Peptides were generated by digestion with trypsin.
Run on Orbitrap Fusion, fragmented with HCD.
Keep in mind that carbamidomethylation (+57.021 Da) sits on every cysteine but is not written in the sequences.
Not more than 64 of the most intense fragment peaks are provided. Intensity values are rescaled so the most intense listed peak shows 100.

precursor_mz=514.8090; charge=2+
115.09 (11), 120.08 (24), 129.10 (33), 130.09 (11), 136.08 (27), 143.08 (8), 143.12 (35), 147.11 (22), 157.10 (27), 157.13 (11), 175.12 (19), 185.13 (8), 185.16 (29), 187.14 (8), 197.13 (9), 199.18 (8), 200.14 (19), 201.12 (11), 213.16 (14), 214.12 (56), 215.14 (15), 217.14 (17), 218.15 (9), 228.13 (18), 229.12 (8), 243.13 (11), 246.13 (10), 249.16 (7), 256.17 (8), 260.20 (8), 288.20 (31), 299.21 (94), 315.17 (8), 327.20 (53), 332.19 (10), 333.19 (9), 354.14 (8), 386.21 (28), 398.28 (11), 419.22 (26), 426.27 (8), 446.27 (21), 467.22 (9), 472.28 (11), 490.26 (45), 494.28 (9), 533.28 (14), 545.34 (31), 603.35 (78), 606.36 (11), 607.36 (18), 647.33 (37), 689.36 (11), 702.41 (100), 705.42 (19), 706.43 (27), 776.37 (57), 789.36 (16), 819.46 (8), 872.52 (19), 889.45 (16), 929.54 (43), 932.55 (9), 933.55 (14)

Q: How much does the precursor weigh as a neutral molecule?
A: The value is 1027.603 Da, the product of (m/z − 1.00728) and 2.

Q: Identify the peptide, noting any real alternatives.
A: VGGIVLASNAK 0.99

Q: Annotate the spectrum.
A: 129.10 a2, 130.09 y1-17, 147.11 y1, 157.10 b2, 200.14 y2-18, 201.12 y2-17, 214.12 b3, 218.15 y2, 228.13 int GGI, 299.21 a4, 315.17 y3-17, 327.20 b4, 332.19 y3, 398.28 a5, 419.22 y4, 426.27 b5, 490.26 y5, 603.35 y6, 702.41 y7, 872.52 y9, 929.54 y10

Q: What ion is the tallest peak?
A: The identity of the m/z 702.41 peak is y7: the last 7 residues (VLASNAK), charge 1+.

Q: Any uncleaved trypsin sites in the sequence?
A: No missed cleavages.

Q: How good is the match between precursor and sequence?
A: Theory gives m/z 514.8086; the error is then +0.8 ppm.

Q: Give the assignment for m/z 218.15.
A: m/z 218.15 is assigned as y2, that is, the last 2 residues (AK), charge 1+.